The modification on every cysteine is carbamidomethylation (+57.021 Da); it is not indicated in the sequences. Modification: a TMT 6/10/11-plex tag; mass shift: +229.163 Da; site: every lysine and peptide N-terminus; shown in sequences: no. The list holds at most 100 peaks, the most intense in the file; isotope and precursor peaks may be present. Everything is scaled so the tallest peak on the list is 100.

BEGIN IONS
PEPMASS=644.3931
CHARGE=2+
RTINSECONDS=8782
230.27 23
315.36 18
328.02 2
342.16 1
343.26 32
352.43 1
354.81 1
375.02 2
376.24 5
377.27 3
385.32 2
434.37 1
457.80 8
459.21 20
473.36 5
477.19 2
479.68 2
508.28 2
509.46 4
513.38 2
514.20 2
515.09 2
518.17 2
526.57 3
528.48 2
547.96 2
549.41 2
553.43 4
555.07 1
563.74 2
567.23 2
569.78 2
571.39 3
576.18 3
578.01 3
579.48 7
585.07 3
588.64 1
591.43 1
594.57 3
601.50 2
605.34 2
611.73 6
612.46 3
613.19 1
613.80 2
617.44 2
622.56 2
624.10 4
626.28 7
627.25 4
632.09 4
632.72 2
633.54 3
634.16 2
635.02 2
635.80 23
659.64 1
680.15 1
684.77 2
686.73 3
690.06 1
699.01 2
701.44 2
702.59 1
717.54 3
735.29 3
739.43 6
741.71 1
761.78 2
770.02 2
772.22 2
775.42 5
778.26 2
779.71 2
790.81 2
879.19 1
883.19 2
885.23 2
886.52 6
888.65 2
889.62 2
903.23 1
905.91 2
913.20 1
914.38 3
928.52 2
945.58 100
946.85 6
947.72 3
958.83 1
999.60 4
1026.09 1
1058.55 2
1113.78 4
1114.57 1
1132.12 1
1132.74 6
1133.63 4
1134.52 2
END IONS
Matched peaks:
315.36  a1
343.26  b1
549.41  y4
553.43  b3
739.43  b4
886.52  b5
945.58  y7
999.60  b6
1113.78  b7
Putative peptide: IPLWFLNR, 0.95
Formula: C61[13C]4H99N14[15N]O12 | Monoisotopic mass: 1286.7702 Da | Mass error: +1.1 ppm | Share of listed intensity explained: 38% | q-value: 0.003 | Protein match: 40S ribosomal protein S18 (PAPYR_10026, A0ABQ8U6V7) | Protein positions: 135-142 | Organism: Paratrimastix pyriformis | Measured neutral mass: 1286.772 Da

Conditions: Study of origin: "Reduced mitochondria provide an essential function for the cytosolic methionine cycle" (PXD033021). The specimen is from Paratrimastix pyriformis. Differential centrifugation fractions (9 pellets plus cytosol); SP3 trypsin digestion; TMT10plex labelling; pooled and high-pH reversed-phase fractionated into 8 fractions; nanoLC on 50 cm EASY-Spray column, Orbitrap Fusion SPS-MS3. Sample details: material: cells; tmt channels: differential centrifugation subcellular fractions (LOPIT). The proteins were cleaved with trypsin. MS2 spectra: CID, acquired on Orbitrap Fusion. Fragment masses are of low resolution, good to about 0.5 m/z.